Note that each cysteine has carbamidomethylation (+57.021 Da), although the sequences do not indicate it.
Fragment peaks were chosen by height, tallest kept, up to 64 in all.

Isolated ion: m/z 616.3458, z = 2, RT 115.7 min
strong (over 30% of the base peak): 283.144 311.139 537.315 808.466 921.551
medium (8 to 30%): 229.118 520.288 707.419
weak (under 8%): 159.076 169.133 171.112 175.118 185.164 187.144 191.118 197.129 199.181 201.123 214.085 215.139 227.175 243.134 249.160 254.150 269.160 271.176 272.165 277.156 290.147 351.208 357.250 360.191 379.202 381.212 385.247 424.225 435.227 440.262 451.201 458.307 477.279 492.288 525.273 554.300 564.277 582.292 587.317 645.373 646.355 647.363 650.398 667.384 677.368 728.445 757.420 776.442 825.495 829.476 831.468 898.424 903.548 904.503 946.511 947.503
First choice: FYLTGIPPAPR, probability 99%
Modified residues: none
Chemical formula: C60H90N14O14
Matched intensity: 77%
Cleavages seen: 7 of 10
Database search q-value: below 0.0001
Protein: Chaperone protein DnaK (dnaK, O67118)
Location: 458-468
Order not shown by the fragments: F1-Y2, P8-P10
Interpreted peaks:
159.076,internal TG
171.112,internal GI
175.118,y1
187.144,internal LT-28
197.129,internal LT-18
215.139,internal LT
249.160,internal YL-28
269.160,y5^2
277.156,internal YL
283.144,a2
311.139,b2
385.247,internal LTGI
424.225,b3
435.227,internal YLTG
440.262,y4
520.288,y5-17
525.273,b4
537.315,y5
554.300,a5
564.277,b5-18
582.292,b5
650.398,y6
677.368,b6-18
707.419,y7
808.466,y8
903.548,y9-18
921.551,y9

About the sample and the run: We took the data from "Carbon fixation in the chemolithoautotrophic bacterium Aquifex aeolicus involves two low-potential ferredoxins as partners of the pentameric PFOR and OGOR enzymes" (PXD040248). The analysed material came from Aquifex aeolicus. Conditions of this sample: strain: VF5; material: cells; medium: SME mineral medium with thiosulfate under H2/CO2; time: late exponential phase; extract: total protein extract (5% SDS), S-Trap digestion. The peptides come from proteins digested with trypsin. The peptide ions were fragmented by HCD; the mass spectrometer was Q Exactive.